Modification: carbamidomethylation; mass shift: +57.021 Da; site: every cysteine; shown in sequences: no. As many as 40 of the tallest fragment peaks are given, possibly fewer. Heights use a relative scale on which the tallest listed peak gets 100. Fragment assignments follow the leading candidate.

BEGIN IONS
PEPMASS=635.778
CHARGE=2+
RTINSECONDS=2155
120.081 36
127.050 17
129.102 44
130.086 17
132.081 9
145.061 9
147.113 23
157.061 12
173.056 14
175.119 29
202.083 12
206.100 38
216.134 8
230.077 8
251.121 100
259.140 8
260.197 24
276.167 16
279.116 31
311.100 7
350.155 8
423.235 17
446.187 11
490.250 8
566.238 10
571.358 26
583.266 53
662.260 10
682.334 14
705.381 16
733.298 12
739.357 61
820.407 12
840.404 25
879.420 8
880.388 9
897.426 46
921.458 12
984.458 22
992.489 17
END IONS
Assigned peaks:
ion	m/z
imm(F)	120.08
a2	145.06
b2	173.06
y1	175.12
int NS	202.08
int DN	230.08
y2-NH3	259.14
y2	276.17
y3	423.24
y4-NH3	566.24
y4	583.27
y5	682.33
y6	739.36
y7	840.40
y8-H2O	879.42
y8	897.43
y9	984.46
Peptide candidates:
1) GDNSGTGVCFTR | almost certain, 99%
Modified residues: only the fixed ones | Calculated monoisotopic mass: 1269.5408 Da | Explained intensity: 45% | Cleavages seen: 10 of 11 | Order not shown by the fragments: G1-D2

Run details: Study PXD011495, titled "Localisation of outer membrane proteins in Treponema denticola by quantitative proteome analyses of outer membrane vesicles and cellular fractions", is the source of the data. Sampled organism(s): Treponema denticola ATCC 35405. The digesting enzyme was trypsin. Spectra were acquired by HCD fragmentation; the instrument was Q Exactive.